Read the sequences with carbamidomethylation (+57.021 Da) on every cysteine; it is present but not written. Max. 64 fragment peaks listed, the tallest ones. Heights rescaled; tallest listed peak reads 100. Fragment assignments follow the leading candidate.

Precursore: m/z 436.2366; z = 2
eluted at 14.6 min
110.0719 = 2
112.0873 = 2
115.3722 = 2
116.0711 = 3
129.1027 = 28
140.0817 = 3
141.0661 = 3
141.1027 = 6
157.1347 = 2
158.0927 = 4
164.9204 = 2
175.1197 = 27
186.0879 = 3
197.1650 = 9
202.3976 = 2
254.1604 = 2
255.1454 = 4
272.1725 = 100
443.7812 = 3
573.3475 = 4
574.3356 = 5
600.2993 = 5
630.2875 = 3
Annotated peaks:
| m/z | ion |
|---|---|
| 175.12 | y1 |
| 272.17 | y2 |
| 630.29 | y5 |
| 600.30 | b5 |
| 158.09 | y1-NH3 |
| 254.16 | y2-H2O |
| 255.15 | y2-NH3 |
| 112.09 | Imm-R-NH3 |
Peptide call: KINEDPR
Confidence: secure, 98%
Not ruled out: none found
Theoretical neutral mass: 870.4559 Da
Precursor error: +3.1 ppm
Explained intensity: 66%
Cleavages seen: 3 of 6
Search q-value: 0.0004

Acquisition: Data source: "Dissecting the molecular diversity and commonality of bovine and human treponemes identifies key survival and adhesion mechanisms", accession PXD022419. The sample: material: cell pellet. The proteins had been digested by trypsin. Acquisition instrument: Q Exactive.